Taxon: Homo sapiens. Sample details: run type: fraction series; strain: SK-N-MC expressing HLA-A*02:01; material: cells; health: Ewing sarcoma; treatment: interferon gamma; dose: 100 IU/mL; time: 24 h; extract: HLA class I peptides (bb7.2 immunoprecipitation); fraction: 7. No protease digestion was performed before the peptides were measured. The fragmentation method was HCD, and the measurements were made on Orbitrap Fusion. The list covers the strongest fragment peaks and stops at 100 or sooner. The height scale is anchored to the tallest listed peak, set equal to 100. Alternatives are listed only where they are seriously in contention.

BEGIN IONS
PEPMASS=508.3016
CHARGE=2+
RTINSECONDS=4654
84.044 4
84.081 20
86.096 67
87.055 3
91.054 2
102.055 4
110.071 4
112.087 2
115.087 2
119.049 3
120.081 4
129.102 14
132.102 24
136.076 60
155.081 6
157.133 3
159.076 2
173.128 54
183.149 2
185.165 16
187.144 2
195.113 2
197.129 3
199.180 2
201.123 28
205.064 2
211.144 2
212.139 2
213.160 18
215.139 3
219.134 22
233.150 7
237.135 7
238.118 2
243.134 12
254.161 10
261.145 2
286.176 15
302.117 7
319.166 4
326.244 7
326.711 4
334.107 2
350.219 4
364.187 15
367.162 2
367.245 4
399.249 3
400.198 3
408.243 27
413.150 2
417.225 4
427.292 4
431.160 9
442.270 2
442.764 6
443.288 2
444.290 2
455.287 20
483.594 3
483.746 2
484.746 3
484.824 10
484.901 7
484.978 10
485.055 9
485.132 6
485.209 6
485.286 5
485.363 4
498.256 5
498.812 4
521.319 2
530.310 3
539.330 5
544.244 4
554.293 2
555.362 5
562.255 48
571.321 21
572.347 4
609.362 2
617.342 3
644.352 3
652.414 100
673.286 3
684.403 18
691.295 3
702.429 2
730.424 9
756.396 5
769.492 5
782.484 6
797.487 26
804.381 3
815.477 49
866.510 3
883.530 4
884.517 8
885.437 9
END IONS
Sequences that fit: {"SLYPRIPGL": "98%"}
PTMs: none | Share of listed intensity explained: 50% | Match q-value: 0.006 | Species: Homo sapiens | Measured neutral mass: 1014.589 Da
Marked peaks:
652.41: y6
86.10: imm. L/I
136.08: imm. Y
173.13: a2
815.48: y7
201.12: b2
408.24: y7++
132.10: y1
364.19: b3
286.18: y3
254.16: int. PR
730.42: b6
155.08: int. PG
555.36: y5
417.23: int. YPR
326.71: y6++
367.25: int. PRI
530.31: int. LYPR
617.34: b5
702.43: a6
183.15: int. IP-CO
112.09: imm. R-NH3
521.32: int. PRIPG
211.14: int. IP
Likely also present: VLLEPGM(ox)EL, charge 2, m/z 508.77; its peaks: b2 213.16, y2 261.15, b3 326.24, b4 455.29, y5 562.26, b6 609.36, y6 691.30, b7 756.40, y7 804.38, b8 885.44